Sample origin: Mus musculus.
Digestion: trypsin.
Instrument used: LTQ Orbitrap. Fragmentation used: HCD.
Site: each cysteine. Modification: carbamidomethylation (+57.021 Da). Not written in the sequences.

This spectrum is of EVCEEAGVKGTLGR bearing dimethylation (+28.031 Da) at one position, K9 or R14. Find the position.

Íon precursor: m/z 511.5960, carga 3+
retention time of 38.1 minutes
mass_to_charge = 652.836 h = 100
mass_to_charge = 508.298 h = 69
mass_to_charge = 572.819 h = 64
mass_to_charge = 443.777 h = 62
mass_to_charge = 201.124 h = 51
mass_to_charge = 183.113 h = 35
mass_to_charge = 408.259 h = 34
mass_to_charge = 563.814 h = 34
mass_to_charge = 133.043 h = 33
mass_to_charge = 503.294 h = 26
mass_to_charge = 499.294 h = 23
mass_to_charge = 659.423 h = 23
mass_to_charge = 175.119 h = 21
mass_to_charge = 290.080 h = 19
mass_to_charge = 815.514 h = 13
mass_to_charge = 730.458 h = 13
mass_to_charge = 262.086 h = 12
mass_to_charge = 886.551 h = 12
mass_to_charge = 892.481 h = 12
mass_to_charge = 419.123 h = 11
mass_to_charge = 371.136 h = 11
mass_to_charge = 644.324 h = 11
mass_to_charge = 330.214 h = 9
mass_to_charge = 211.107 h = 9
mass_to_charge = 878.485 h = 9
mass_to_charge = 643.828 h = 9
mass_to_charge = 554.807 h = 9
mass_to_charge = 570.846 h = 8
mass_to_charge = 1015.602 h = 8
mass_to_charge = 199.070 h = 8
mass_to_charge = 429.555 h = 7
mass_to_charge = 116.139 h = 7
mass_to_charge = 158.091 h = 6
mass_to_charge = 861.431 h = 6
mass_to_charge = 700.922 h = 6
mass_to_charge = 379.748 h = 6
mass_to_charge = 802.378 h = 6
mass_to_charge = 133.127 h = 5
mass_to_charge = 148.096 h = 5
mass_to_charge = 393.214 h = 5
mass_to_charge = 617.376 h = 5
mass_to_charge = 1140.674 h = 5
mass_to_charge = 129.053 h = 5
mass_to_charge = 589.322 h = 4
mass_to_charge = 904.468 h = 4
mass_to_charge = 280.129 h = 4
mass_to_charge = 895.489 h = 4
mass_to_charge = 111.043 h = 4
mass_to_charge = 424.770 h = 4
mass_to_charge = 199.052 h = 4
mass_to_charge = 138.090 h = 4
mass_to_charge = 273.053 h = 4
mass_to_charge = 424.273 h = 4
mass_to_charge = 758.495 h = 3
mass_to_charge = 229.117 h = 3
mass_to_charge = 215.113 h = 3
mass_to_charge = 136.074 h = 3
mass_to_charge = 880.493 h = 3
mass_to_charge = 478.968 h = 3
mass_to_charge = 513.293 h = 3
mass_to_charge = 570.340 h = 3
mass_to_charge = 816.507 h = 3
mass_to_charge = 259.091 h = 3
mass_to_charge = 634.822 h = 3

Position of the modification: K9. Written out: EVCEEAGVK(me2)GTLGR. Modification at K9 explains y1 at 175.119 and y5 at 503.294; modification at R14 does not.

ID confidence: probable, 90%
Fragment ions: 652.836 y12^2+; 508.298 y10^2+; 572.819 y11^2+; 443.777 y9^2+; 201.124 a2; 408.259 y8^2+; 563.814 y11-H2O^2+; 133.043 imm. C(cam); 503.294 y5; 499.294 y10-H2O^2+; 659.423 y6; 175.119 y1; 290.080 int(CE); 815.514 y8; 262.086 int(CE-CO); 886.551 y9; 419.123 int(CEE); 371.136 b3-H2O; 644.324 y12-NH3^2+; 330.214 y6^2+; 211.107 b2-H2O; 643.828 y12-H2O^2+; 158.091 y1-NH3; 379.748 y7^2+; 758.495 y7; 229.117 b2; 215.113 y2-NH3; 259.091 int(EE)